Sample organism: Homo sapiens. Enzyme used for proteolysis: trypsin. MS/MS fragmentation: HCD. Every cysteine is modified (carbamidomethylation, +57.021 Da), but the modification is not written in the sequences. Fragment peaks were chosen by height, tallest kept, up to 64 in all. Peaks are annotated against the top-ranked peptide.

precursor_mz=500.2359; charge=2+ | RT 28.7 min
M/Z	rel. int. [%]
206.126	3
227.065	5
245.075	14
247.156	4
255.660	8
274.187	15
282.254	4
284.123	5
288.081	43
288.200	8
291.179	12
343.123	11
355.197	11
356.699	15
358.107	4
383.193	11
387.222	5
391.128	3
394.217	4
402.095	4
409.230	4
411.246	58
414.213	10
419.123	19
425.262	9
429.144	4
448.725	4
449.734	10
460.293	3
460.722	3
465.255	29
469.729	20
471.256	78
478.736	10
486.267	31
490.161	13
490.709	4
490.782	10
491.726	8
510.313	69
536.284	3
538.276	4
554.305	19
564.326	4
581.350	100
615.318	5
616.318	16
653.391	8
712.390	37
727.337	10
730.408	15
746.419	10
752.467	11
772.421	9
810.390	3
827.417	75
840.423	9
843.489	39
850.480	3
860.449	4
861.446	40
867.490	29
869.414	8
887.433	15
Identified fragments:
274.19 y2 +VR
411.25 y3 +H
510.31 y4 +V
255.66 y4(2+)
581.35 y5 +A
291.18 y5(2+)
712.39 y6 +M
356.70 y6(2+)
827.42 y7 +D
414.21 y7(2+)
288.08 b2 +[Carbamyl]-ED
419.12 b3 +M
490.16 b4 +A
394.22 y3-NH3
564.33 y5-NH3
810.39 y7-NH3
391.13 a3
491.73 parent-NH3(2+)
Match: [Carbamyl]-EDMAVHVR [very strong]
Elemental formula: C40H66N14O14S; Calculated monoisotopic mass: 998.4604 Da; Precursor mass error: -3.1 ppm; Matched intensity: 47%; Bonds covered: 6 of 7; Protein: E3 ubiquitin-protein ligase HUWE1 (HUWE1, Q7Z6Z7); Taxon: Homo sapiens; Measured neutral mass: 998.457 Da; Order not fixed by the main ion series: V7-R8